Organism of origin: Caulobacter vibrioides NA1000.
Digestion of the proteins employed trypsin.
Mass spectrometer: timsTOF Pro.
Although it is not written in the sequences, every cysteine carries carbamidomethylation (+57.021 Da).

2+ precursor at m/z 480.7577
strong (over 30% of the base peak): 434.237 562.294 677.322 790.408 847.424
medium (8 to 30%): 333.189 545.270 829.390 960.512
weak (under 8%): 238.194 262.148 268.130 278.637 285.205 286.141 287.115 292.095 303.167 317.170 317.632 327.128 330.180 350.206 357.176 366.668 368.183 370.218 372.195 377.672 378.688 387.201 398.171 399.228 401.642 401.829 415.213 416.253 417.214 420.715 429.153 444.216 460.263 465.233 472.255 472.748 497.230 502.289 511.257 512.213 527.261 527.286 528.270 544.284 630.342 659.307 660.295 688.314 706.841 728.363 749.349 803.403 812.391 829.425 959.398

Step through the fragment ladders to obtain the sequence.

Precursor m/z 480.7577, charge 2+, neutral mass 959.501 Da.

The y-ion series, read from the C-terminus, with a start of 19.018 (water plus a proton):
y2 262.148: +243.130 = a gap (could be D + K, or R + S, in either order)
y3 333.189: +71.041 = A
y4 434.237: +101.048 = T
y5 562.294: +128.057 = Q
y6 677.322: +115.028 = D
y7 790.408: +113.086 = L/I
y8 847.424: +57.016 = G
Between the last y ion and the whole peptide (MH+): 113.08 = L/I

In the b series, reading runs from the N-terminus and begins at a proton (1.007):
b(n) 399.228: +398.221 = an unread stretch
b(n) 527.286: +128.058 = Q

These singly charged ions give only part of the sequence: LGLDQTA[243.130 Da]. Mass does not tell L from I, so L stands for either.

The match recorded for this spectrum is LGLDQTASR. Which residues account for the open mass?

243.130 Da is SR, whose residues add up to 243.133.
The peptide's calculated mass is 959.504 Da.

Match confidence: almost certain, 99%
Annotated peaks: 262.148 y2 | 286.141 GLD internal | 333.189 y3 | 357.176 LDQ internal | 399.228 b4 | 415.213 y8-H2O++ | 417.214 y4-NH3 | 434.237 y4 | 527.286 b5 | 544.284 y5-H2O | 545.270 y5-NH3 | 562.294 y5 | 659.307 y6-H2O | 660.295 y6-NH3 | 677.322 y6 | 790.408 y7 | 829.425 y8-H2O | 847.424 y8 | 960.512 parent